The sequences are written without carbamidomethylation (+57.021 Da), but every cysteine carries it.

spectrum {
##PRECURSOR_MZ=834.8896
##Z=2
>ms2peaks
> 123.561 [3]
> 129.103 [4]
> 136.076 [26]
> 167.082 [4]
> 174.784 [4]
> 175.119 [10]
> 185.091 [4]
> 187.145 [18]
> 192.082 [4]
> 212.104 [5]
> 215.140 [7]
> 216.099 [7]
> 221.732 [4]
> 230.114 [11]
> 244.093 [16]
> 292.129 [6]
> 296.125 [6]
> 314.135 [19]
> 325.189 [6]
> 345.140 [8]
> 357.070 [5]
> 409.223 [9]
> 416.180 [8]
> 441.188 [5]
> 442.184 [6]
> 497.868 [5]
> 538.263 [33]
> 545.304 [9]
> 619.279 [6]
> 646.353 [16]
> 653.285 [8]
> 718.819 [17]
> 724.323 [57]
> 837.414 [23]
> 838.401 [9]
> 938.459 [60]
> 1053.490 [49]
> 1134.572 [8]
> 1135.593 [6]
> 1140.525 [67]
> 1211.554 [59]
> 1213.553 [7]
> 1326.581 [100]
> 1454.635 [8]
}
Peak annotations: y1+ 175.119 | y3+ 409.223 | y4+ 538.263 | y5+ 653.285 | y6+ 724.323 | y7+ 837.414 | y8+ 938.459 | y9+ 1053.490 | y10+ 1140.525 | y11+ 1211.554 | y12+ 1326.581 | y13+ 1454.635 | b2+ 215.140 | y13-H2O++ 718.819 | b3-H2O+ 325.189 | a2+ 187.145 | int(TQ-H2O) 212.104 | int(QD-CO) 216.099 | int(TQ) 230.114 | int(QD) 244.093 | int(TQD) 345.140 | int(TQDA) 416.180 | imm(Y) 136.076
Proposed peptide: LTQDASDTIADEYAR
Reliability: 0.99
Formula: C69H109N19O29
Calculated mass: 1667.7639 Da
Precursor error: +0.5 ppm
Backbone bonds with an ion: 12 of 14
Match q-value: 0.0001
From protein: DNA replication licensing factor MCM3 (LOC113493407, A0A7E5VFW3)
Neutral mass: 1667.765 Da

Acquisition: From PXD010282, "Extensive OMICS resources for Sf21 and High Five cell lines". The study's record names Spodoptera frugiperda and Trichoplusia ni. The sample: strain: High Five; material: cells; extract: tryptic peptides, high pH reversed-phase prefractionated; method: MaxQuant Andromeda peak list, HCD FTMS. Digestion of the proteins employed trypsin. Fragment peaks have been charge-reduced to 1+ wherever their charge could be determined.